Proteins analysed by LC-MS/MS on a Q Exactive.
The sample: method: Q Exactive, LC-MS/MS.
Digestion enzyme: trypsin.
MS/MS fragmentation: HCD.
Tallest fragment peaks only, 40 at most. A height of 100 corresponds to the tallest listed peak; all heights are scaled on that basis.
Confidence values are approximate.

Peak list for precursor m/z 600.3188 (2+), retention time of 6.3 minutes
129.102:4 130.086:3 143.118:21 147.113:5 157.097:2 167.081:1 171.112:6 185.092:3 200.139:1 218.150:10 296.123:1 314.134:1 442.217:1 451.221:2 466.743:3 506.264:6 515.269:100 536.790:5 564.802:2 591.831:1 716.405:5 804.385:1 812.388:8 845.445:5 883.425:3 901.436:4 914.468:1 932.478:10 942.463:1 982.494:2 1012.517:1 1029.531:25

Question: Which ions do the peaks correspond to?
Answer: y1 147.11, y2 218.15, y7 716.41, y8 845.45, y9 932.48, y9²⁺ 466.74, y10 1029.53, y10²⁺ 515.27, y11²⁺ 564.80, b2 171.11, b10 982.49, y1-H2O 129.10, y1-NH3 130.09, y2-H2O 200.14, y9-H2O 914.47, y10-H2O²⁺ 506.26, a2 143.12, internal VG 157.10, internal PS-H2O 167.08, internal PS 185.09, internal PSE-H2O 296.12, internal PSE 314.13

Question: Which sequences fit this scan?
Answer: AVPSEGRVGEAK
Estimated confidence: 90%

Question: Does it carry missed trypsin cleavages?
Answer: 1 (after R7).

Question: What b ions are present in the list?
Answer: b2 and b10.

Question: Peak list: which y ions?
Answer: y1, y2, y7, y8, y9, y10 and y11.

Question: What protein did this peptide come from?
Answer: Paralemmin-3 (PALM3, A6NDB9), residues 202 to 213.